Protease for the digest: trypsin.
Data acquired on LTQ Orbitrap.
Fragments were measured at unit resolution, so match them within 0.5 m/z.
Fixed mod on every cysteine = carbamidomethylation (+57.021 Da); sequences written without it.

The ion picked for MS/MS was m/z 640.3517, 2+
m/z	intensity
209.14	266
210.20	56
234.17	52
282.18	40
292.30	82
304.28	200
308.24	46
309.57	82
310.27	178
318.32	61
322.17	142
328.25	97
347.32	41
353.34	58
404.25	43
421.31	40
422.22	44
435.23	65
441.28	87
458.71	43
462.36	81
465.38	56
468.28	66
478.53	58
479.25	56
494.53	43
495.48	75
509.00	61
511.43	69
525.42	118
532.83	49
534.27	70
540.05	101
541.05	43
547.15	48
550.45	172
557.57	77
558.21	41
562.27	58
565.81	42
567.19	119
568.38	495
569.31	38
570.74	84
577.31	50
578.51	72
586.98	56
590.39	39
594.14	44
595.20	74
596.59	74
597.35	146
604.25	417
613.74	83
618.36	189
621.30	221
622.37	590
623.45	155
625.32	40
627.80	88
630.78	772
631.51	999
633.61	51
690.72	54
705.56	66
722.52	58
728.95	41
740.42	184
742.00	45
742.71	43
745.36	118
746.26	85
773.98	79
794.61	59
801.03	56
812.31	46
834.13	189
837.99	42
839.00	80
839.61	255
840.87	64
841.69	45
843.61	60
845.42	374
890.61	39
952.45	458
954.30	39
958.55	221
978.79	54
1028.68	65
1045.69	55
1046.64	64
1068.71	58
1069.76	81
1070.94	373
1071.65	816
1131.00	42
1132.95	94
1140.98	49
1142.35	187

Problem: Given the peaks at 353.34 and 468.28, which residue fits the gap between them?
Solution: Delta = 114.94; match: aspartate (D) (residue mass 115.03).

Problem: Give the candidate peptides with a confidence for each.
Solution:
#1 HALIVYDDLSK(+6.02) (99%)

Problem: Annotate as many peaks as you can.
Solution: 631.51 p-H2O 2+, 1071.65 y9, 845.42 y7, 209.14 b2, 958.55 y8, 304.28 b3-H2O, 322.17 b3, 292.30 y5 2+, 534.27 b5, 468.28 y4, 435.23 b4, 353.34 y3

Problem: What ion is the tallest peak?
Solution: Ion: p-H2O 2+. m/z: 631.51. Corresponds to the whole peptide after loss of water.